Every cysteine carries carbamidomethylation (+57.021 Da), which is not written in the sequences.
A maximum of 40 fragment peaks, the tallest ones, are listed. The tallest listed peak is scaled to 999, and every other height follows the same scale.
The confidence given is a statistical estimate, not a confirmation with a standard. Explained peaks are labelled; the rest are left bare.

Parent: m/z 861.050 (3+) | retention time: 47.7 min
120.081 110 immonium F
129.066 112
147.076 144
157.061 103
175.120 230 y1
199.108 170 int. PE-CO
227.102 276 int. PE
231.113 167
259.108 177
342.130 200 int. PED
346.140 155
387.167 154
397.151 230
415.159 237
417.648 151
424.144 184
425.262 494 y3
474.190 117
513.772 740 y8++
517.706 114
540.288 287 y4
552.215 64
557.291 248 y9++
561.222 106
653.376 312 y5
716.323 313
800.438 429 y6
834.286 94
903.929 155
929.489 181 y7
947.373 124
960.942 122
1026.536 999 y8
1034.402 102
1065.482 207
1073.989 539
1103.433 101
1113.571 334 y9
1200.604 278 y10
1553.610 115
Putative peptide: CRQ(deam)FSSPEDCLSSPEFLDHIR [fair] / CRQFSSPEDCLSSPEFLDHIR picked at isotope +1 [speculative]
A deamidated peptide is hard to tell from a heavier isotope of the unmodified one.
Organism: Homo sapiens

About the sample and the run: The origin of the sample is Homo sapiens. These are HCD spectra.